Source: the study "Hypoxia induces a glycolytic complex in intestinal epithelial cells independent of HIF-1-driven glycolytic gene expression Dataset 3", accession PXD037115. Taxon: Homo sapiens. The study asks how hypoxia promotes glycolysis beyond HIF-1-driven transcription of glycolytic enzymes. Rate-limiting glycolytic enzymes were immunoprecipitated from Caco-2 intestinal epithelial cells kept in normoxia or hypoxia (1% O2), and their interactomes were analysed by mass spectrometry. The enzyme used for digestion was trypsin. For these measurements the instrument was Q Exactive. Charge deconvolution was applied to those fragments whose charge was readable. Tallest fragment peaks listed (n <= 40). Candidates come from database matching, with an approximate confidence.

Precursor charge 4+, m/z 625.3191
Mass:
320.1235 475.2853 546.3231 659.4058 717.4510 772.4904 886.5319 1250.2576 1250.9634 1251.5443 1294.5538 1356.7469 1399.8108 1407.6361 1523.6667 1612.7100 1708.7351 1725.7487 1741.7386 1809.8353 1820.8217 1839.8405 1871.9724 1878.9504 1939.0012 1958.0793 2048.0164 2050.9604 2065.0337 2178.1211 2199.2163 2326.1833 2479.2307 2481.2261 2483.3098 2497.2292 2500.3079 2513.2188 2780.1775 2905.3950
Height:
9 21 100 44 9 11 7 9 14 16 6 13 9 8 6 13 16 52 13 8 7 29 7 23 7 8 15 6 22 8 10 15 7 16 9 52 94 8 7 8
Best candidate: NGFIQSLKDDPSQSANLLAEAKK + an aluminium ion in place of three protons (+23.958 Da) (site open)
Probability: 40%
Close rivals: other, 60%
Identified fragments:
mz,ion
546.3231,y5
659.4058,y6
1839.8405,b17
475.2853,y4
1708.7351,b16-H2O
1356.7469,y13
1612.7100,b15
772.4904,y7
886.5319,y8
1523.6667,b14-H2O